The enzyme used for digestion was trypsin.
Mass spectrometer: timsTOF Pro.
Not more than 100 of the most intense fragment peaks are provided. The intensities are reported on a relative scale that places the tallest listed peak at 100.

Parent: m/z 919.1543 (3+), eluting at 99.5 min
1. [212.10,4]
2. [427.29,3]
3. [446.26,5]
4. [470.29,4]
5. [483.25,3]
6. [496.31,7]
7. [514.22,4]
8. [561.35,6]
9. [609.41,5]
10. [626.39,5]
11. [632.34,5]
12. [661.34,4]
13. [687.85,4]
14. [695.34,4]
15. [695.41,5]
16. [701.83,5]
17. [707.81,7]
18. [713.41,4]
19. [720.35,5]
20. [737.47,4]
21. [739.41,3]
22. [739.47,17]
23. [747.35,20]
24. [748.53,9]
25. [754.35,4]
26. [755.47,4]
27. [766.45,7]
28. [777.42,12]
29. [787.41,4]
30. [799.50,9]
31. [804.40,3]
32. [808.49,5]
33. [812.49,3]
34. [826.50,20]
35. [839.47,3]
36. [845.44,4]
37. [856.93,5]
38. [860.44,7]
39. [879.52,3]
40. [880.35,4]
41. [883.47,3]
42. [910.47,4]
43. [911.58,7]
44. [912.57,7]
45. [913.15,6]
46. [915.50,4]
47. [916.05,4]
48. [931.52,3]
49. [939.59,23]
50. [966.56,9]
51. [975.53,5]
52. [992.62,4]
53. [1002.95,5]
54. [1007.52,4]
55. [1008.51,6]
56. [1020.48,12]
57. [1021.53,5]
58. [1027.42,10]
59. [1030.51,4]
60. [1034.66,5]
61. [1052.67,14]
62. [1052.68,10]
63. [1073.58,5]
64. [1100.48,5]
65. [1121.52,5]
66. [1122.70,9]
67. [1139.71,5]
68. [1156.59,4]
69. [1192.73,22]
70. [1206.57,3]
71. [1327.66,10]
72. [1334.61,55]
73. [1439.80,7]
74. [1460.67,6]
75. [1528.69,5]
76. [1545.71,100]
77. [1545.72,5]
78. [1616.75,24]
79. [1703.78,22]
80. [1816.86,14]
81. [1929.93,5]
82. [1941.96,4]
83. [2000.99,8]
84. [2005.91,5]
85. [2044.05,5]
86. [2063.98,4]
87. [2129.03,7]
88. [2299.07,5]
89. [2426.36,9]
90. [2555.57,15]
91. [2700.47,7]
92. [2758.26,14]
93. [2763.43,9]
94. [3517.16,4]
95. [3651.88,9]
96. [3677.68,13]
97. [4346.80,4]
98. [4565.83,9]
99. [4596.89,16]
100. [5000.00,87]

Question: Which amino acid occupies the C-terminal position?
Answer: K = lysine.

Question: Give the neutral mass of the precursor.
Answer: It comes to 2754.441 Da, via (m/z − 1.00728) × 3.

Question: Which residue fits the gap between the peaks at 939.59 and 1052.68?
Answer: The interval measures 113.09 and matches leucine or isoleucine (L/I), residue mass 113.08.

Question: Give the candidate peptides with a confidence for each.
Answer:
1) TVLLSIQALLSAPNPDDFLDADVAEK, probability 0.99

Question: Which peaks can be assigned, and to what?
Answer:
mz,ion
446.26,y4
632.34,y6
747.35,y7
860.44,y8
1007.52,y9
1334.61,y12
1545.71,y14
1616.75,y15
1703.78,y16
1816.86,y17
1929.93,y18
2000.99,y19
2129.03,y20
427.29,b4
755.47,b7
826.50,b8
939.59,b9
1052.68,b10
1139.71,b11
1528.69,y14-NH3
1156.59,y22-NH3++
496.31,b5-H2O
609.41,b6-H2O
737.47,b7-H2O
808.49,b8-H2O
1034.66,b10-H2O
1192.73,b12-H2O
913.15,precursor-H2O+++
212.10,internal PN